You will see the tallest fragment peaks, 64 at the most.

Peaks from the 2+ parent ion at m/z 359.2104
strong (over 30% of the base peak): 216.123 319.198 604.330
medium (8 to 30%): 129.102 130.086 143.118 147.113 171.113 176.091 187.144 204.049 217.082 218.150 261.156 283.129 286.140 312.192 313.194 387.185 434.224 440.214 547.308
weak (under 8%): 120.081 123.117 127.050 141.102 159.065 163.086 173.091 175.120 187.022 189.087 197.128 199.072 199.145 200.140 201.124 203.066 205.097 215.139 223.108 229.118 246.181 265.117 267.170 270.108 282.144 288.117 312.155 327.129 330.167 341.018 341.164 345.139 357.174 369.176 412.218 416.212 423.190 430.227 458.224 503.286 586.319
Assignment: IGLDTAK
Confidence: 99%
Alternative assignments: none found
Mods: none
Precursor error: -0.8 ppm
Backbone bonds with an ion: 6 of 6
Peptide ends: one end was not made by the enzyme
Residues the ladder does not order: none
Labelled peaks: 147.113 is y1, 218.150 is y2, 319.198 is y3, 434.224 is y4, 547.308 is y5, 604.330 is y6, 171.113 is b2, 129.102 is y1-H2O, 130.086 is y1-NH3, 200.140 is y2-H2O, 201.124 is y2-NH3, 416.212 is y4-H2O, 586.319 is y6-H2O, 143.118 is a2, 173.091 is int. TA, 189.087 is int. DT-CO, 199.072 is int. DT-H2O, 217.082 is int. DT, 229.118 is int. LD, 270.108 is int. DTA-H2O, 286.140 is int. GLD, 288.117 is int. DTA, 312.155 is int. LDT-H2O, 330.167 is int. LDT, 387.185 is int. GLDT

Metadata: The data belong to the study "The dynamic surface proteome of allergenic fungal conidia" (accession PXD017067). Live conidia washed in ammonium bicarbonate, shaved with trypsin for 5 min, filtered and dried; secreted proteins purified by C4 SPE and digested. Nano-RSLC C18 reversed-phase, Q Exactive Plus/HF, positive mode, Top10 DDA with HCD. Sample conditions: material: resting conidia. Cleaved with trypsin.